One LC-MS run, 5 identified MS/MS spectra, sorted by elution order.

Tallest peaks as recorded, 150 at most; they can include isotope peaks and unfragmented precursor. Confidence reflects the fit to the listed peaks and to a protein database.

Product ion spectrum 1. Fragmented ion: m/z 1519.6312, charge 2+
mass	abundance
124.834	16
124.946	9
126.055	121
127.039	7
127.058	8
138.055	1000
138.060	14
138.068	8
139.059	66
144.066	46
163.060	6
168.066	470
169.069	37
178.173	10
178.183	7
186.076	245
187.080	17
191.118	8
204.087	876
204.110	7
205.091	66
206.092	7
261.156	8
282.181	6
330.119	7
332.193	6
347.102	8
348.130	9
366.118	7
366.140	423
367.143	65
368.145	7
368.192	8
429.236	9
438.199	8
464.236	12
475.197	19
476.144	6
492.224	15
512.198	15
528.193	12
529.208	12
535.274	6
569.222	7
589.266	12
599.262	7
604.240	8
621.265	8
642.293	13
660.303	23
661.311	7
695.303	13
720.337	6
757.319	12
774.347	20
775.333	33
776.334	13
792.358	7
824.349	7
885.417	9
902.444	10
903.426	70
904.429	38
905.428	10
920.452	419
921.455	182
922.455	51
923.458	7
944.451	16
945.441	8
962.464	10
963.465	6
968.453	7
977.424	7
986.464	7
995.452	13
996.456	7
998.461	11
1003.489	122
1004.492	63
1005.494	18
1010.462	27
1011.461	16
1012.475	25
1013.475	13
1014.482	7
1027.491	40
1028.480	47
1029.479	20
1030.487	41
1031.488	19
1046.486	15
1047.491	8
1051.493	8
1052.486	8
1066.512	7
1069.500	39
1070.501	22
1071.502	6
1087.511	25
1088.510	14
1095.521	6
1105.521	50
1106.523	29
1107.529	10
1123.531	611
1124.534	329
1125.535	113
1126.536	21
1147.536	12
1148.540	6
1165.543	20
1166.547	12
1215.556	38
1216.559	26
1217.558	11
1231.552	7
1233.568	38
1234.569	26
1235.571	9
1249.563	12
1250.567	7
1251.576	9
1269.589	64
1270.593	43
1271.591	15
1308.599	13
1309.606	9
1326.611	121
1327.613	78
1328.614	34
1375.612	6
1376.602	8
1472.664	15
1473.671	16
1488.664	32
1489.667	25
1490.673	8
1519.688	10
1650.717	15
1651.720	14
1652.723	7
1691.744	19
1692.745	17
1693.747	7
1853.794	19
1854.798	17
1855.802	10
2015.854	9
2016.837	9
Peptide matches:
  LSVEC[Carbamidomethyl]ANK with an N-glycan of about 2118 Da, composition not settled (0.90)
Fragment ions: 138.055 = HexNAc fragment oxonium, 139.059 = HexNAc fragment oxonium isotope, 144.066 = HexNAc fragment oxonium, 168.066 = HexNAc-2H2O oxonium, 169.069 = HexNAc-2H2O oxonium isotope, 186.076 = HexNAc-H2O oxonium, 187.080 = HexNAc-H2O oxonium isotope, 204.087 = HexNAc oxonium, 205.091 = HexNAc oxonium isotope, 206.092 = HexNAc oxonium 2nd isotope, 366.140 = HexHexNAc oxonium, 367.143 = HexHexNAc oxonium isotope, 368.145 = HexHexNAc oxonium 2nd isotope, 475.197 = y4-NH3, 492.224 = y4, 512.198 = HexHexNAcFuc oxonium, 528.193 = Hex2HexNAc oxonium, 589.266 = b5, 642.293 = b6-H2O, 660.303 = b6, 661.311 = b6 isotope, 757.319 = b7-NH3, 774.347 = b7, 920.452 = Y0, 921.455 = Y0 isotope, 922.455 = Y0 2nd isotope, 923.458 = Y0 3rd isotope, 1123.531 = Y1, 1124.534 = Y1 isotope, 1125.535 = Y1 2nd isotope, 1126.536 = Y1 3rd isotope, 1269.589 = Y1+Fuc, 1270.593 = Y1+Fuc isotope, 1271.591 = Y1+Fuc 2nd isotope, 1326.611 = Y2, 1327.613 = Y2 isotope, 1328.614 = Y2 2nd isotope, 1472.664 = Y2+Fuc, 1473.671 = Y2+Fuc isotope, 1488.664 = Y3, 1489.667 = Y3 isotope, 1490.673 = Y3 2nd isotope, 1650.717 = Y4, 1651.720 = Y4 isotope, 1652.723 = Y4 2nd isotope

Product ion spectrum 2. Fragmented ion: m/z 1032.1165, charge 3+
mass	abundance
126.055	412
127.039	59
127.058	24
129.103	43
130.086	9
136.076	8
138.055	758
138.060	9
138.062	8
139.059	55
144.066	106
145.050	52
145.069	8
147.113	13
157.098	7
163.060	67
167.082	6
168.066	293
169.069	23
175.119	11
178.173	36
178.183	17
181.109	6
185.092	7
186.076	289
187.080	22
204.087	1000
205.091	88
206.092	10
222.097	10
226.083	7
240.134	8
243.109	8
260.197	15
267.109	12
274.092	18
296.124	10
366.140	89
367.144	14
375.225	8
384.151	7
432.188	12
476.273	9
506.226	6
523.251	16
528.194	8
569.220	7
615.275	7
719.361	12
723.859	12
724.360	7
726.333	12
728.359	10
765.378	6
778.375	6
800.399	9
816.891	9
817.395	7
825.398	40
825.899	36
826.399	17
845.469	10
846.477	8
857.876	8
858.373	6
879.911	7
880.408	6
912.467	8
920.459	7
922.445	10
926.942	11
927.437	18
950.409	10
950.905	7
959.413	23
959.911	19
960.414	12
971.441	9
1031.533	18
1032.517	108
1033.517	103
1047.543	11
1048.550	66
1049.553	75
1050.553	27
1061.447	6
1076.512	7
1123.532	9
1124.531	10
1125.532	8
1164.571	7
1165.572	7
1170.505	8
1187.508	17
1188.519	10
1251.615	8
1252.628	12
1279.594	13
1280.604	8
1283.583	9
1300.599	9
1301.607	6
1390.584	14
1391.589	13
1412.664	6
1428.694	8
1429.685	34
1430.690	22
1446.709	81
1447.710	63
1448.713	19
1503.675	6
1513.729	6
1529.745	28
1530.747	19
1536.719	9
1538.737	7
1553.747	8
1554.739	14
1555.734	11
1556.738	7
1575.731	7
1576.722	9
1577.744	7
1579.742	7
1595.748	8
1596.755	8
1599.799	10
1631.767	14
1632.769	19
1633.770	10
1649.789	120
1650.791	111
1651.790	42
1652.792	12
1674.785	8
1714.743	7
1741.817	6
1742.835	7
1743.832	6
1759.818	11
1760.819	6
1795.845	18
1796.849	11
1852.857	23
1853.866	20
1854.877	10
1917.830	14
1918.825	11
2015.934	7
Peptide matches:
  NQKDEIN[Glycan:HexNAc5Hex3Fuc1]ETDLK (0.90)
Fragment ions: 129.103 = y1-H2O, 138.055 = HexNAc fragment oxonium, 139.059 = HexNAc fragment oxonium isotope, 144.066 = HexNAc fragment oxonium, 145.069 = HexNAc fragment oxonium isotope, 147.113 = y1, 168.066 = HexNAc-2H2O oxonium, 169.069 = HexNAc-2H2O oxonium isotope, 186.076 = HexNAc-H2O oxonium, 187.080 = HexNAc-H2O oxonium isotope, 204.087 = HexNAc oxonium, 205.091 = HexNAc oxonium isotope, 206.092 = HexNAc oxonium 2nd isotope, 260.197 = y2, 366.140 = HexHexNAc oxonium, 367.144 = HexHexNAc oxonium isotope, 719.361 = y6, 723.859 = Y0++, 724.360 = Y0++ isotope, 726.333 = Y4+++, 728.359 = b6, 825.398 = Y1++, 825.899 = Y1++ isotope, 826.399 = Y1++ 2nd isotope, 926.942 = Y2++, 927.437 = Y2++ isotope, 1446.709 = Y0, 1447.710 = Y0 isotope, 1448.713 = Y0 2nd isotope, 1649.789 = Y1, 1650.791 = Y1 isotope, 1651.790 = Y1 2nd isotope, 1652.792 = Y1 3rd isotope, 1795.845 = Y1+Fuc, 1796.849 = Y1+Fuc isotope, 1852.857 = Y2, 1853.866 = Y2 isotope, 1854.877 = Y2 2nd isotope

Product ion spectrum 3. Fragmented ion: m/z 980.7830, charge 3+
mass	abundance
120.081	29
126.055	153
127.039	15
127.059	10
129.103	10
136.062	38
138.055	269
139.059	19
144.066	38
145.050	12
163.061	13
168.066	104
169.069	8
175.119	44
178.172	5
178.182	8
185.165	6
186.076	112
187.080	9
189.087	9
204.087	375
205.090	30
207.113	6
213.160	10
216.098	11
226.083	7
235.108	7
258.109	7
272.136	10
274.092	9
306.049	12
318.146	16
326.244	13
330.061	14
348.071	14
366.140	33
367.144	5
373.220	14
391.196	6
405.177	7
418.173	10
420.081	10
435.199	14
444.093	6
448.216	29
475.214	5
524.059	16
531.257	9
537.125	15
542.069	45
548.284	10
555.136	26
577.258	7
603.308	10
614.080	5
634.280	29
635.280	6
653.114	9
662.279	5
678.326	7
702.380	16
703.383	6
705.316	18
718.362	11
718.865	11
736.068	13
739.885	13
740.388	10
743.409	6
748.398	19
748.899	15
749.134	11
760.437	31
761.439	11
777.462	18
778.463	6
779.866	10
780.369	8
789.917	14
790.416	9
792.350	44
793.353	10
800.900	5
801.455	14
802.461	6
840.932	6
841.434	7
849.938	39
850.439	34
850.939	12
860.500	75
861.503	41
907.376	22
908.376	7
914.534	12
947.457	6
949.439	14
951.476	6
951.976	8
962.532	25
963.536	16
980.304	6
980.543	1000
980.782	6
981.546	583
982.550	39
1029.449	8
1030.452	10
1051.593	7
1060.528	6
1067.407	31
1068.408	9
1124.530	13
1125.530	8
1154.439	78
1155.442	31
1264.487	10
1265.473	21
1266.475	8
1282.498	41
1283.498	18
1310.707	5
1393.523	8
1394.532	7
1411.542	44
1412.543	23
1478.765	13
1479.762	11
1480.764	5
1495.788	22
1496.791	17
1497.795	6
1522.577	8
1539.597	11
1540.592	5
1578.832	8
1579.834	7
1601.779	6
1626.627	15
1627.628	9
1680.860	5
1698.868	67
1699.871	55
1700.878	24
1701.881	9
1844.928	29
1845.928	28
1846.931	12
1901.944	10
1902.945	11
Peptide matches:
  AN[Glycan:HexNAc4Hex3Fuc1]GTTHLVVTEPTR (0.90)
Fragment ions: 138.055 = HexNAc fragment oxonium, 139.059 = HexNAc fragment oxonium isotope, 144.066 = HexNAc fragment oxonium, 168.066 = HexNAc-2H2O oxonium, 169.069 = HexNAc-2H2O oxonium isotope, 175.119 = y1, 185.165 = internal-LV-CO, 186.076 = HexNAc-H2O oxonium, 187.080 = HexNAc-H2O oxonium isotope, 204.087 = HexNAc oxonium, 205.090 = HexNAc oxonium isotope, 213.160 = internal-LV, 226.083 = b3-NH3, 366.140 = HexHexNAc oxonium, 367.144 = HexHexNAc oxonium isotope, 373.220 = y3, 603.308 = y5, 678.326 = b7-NH3, 702.380 = y6, 703.383 = y6 isotope, 748.398 = Y0++, 748.899 = Y0++ isotope, 801.455 = y7, 802.461 = y7 isotope, 849.938 = Y1++, 850.439 = Y1++ isotope, 850.939 = Y1++ 2nd isotope, 914.534 = y8, 951.476 = Y2++, 951.976 = Y2++ isotope, 980.782 = precursor+++, 1051.593 = y9, 1310.707 = y12, 1495.788 = Y0, 1496.791 = Y0 isotope, 1497.795 = Y0 2nd isotope, 1698.868 = Y1, 1699.871 = Y1 isotope, 1700.878 = Y1 2nd isotope, 1701.881 = Y1 3rd isotope, 1844.928 = Y1+Fuc, 1845.928 = Y1+Fuc isotope, 1846.931 = Y1+Fuc 2nd isotope, 1901.944 = Y2, 1902.945 = Y2 isotope

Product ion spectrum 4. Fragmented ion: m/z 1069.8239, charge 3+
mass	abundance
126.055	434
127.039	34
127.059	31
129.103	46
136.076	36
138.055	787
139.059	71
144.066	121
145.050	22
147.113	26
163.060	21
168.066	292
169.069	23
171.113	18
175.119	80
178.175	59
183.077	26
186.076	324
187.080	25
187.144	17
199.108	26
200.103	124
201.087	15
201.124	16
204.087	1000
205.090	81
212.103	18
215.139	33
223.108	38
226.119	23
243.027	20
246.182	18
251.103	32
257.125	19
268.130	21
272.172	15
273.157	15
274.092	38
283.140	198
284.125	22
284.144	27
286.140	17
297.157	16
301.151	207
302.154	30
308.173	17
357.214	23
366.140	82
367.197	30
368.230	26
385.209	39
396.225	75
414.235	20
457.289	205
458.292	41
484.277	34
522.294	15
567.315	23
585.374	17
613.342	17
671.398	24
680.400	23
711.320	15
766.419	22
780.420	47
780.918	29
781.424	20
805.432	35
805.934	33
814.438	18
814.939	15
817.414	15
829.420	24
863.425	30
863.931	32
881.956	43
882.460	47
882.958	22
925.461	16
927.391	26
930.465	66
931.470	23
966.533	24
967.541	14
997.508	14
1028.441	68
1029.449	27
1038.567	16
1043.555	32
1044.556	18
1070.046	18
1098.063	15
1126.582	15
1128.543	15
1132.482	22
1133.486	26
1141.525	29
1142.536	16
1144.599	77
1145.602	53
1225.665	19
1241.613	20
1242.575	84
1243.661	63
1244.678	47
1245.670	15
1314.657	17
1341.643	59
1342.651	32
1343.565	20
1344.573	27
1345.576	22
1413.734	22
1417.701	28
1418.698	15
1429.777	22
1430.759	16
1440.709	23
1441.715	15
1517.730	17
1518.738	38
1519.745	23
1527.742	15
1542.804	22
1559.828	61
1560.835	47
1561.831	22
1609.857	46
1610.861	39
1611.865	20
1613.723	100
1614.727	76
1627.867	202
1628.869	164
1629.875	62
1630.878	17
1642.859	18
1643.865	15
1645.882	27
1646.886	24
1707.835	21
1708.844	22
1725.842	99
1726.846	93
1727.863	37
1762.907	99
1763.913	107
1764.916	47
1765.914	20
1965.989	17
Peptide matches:
  LGHTNASIMLFEVK carrying about 1648 Da of N-glycan of unsettled composition (0.90)
Fragment ions: 129.103 = y1-H2O, 138.055 = HexNAc fragment oxonium, 139.059 = HexNAc fragment oxonium isotope, 144.066 = HexNAc fragment oxonium, 147.113 = y1, 168.066 = HexNAc-2H2O oxonium, 169.069 = HexNAc-2H2O oxonium isotope, 171.113 = b2, 186.076 = HexNAc-H2O oxonium, 187.080 = HexNAc-H2O oxonium isotope, 201.124 = internal-SI, 204.087 = HexNAc oxonium, 205.090 = HexNAc oxonium isotope, 246.182 = y2, 308.173 = b3, 357.214 = y3-H2O, 366.140 = HexHexNAc oxonium, 522.294 = y4, 766.419 = y6, 780.420 = Y0++, 780.918 = Y0++ isotope, 781.424 = Y0++ 2nd isotope, 881.956 = Y1++, 882.460 = Y1++ isotope, 882.958 = Y1++ 2nd isotope, 925.461 = b9, 966.533 = y8, 967.541 = y8 isotope, 1314.657 = b12, 1413.734 = b13, 1559.828 = Y0, 1560.835 = Y0 isotope, 1561.831 = Y0 2nd isotope, 1762.907 = Y1, 1763.913 = Y1 isotope, 1764.916 = Y1 2nd isotope, 1765.914 = Y1 3rd isotope, 1965.989 = Y2

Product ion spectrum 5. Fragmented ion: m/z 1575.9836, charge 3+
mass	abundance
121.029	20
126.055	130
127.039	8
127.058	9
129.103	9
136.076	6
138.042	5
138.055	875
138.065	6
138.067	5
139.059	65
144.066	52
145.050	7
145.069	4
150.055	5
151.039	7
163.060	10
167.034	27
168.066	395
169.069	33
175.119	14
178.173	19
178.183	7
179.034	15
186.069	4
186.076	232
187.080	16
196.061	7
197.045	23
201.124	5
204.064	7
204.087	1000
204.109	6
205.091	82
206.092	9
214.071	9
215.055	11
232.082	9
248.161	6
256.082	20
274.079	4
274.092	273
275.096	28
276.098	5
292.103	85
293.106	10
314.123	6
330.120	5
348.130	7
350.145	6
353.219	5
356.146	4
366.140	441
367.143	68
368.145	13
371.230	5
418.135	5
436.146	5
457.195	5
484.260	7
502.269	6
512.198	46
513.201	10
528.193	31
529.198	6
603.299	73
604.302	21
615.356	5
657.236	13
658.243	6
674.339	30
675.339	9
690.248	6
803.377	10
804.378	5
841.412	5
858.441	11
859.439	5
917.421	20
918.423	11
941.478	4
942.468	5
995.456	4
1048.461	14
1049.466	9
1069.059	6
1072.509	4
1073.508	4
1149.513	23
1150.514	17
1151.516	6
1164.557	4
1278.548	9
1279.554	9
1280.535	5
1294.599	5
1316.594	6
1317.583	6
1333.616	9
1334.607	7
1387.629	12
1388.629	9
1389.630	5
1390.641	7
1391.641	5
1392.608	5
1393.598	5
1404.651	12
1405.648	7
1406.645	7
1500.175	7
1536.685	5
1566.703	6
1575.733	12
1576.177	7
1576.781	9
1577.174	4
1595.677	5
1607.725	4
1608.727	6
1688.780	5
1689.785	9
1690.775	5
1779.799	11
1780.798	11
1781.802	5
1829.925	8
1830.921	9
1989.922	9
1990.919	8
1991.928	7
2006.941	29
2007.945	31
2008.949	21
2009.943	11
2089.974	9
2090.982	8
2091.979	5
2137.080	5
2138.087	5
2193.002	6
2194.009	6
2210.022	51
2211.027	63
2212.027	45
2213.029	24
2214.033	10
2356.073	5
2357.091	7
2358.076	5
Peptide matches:
  AVISMLNETMNEAPEETK carrying about 2718 Da of N-glycan of unsettled composition, taking the precursor as the M+1 isotope peak (0.90)
Fragment ions: 129.103 = y1-H2O, 138.055 = HexNAc fragment oxonium, 139.059 = HexNAc fragment oxonium isotope, 144.066 = HexNAc fragment oxonium, 145.069 = HexNAc fragment oxonium isotope, 168.066 = HexNAc-2H2O oxonium, 169.069 = HexNAc-2H2O oxonium isotope, 186.076 = HexNAc-H2O oxonium, 187.080 = HexNAc-H2O oxonium isotope, 201.124 = internal-IS, 204.087 = HexNAc oxonium, 205.091 = HexNAc oxonium isotope, 206.092 = HexNAc oxonium 2nd isotope, 356.146 = internal-PEE, 366.140 = HexHexNAc oxonium, 367.143 = HexHexNAc oxonium isotope, 368.145 = HexHexNAc oxonium 2nd isotope, 457.195 = internal-PEET, 528.193 = Hex2HexNAc oxonium, 529.198 = Hex2HexNAc oxonium isotope, 603.299 = y5, 604.302 = y5 isotope, 674.339 = y6, 675.339 = y6 isotope, 858.441 = b8, 859.439 = b8 isotope, 917.421 = y8, 918.423 = y8 isotope, 1048.461 = y9, 1049.466 = y9 isotope, 1149.513 = y10, 1150.514 = y10 isotope, 1151.516 = y10 2nd isotope, 1387.629 = b13-NH3, 1388.629 = b13-NH3 isotope, 1389.630 = b13-NH3 2nd isotope, 1390.641 = b13-NH3 3rd isotope, 1404.651 = b13, 1405.648 = b13 isotope, 1406.645 = b13 2nd isotope, 2006.941 = Y0, 2007.945 = Y0 isotope, 2008.949 = Y0 2nd isotope, 2009.943 = Y0 3rd isotope, 2210.022 = Y1, 2211.027 = Y1 isotope, 2212.027 = Y1 2nd isotope, 2213.029 = Y1 3rd isotope

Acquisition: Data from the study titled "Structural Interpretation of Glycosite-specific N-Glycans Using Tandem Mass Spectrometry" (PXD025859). The study develops StrucGP, an algorithm for interpreting site-specific N-glycan structures on intact glycopeptides from tandem mass spectra. Intact glycopeptides from mouse brain, Drosophila cells and a mixture of four standard glycoproteins were analysed, using different combinations of desalting and enrichment columns and exoglycosidase digestions (sialidase, fucosidase, hexosaminidase, galactosidase) to validate the structure assignments. Experimental condition: organism: Mus musculus; material: brain; treatment: untreated; extract: MAX glycopeptide enrichment. The peptides result from digestion with trypsin. Acquisition details: instrument Orbitrap Fusion Lumos, fragmentation HCD.